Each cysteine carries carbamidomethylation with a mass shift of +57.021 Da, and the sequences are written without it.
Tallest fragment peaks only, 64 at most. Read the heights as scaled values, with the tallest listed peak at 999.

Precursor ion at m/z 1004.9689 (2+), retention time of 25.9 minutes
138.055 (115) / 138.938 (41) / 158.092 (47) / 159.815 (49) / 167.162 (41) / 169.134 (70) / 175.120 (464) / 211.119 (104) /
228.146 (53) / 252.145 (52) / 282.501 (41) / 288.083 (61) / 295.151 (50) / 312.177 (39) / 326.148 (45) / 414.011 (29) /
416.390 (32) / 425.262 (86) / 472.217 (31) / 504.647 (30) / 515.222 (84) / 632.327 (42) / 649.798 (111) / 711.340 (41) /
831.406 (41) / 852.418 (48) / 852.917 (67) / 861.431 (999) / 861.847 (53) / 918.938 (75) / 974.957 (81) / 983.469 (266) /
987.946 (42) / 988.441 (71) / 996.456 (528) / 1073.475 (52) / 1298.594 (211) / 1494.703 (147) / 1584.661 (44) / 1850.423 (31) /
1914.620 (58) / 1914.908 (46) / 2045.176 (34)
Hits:
1) (carb)-EDARPVPQGSCQSELHR - 85%
PTMs: carbamylation on the N-terminus
Formula: C80H129N29O30S
Theoretical neutral mass: 2007.9181 Da
Mass error: +2.6 ppm
Share of listed intensity explained: 69%
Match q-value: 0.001
Neutral mass: 2007.923 Da
Residues the ladder does not order: A3-R4, P5-V6, P7-Q8, G9-E14
Ions assigned: y1-NH3+ at 158.092 | y1+ at 175.120 | internal AR at 228.146 | b2+ at 288.083 | y2-NH3+ at 295.151 | y2+ at 312.177 | y3+ at 425.262 | b4+ at 515.222 | y11++ at 649.798 | b6+ at 711.340 | y15-H2O++ at 852.418 | y15-NH3++ at 852.917 | y15++ at 861.431 | y16++ at 918.938 | precursor-NH3++ at 996.456 | y9+ at 1073.475 | y11+ at 1298.594 | y13+ at 1494.703 | b14+ at 1584.661

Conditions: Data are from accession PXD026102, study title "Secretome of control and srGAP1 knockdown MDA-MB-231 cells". Biological source: Homo sapiens. Enzyme used for proteolysis: trypsin. Instrument used: Q Exactive HF.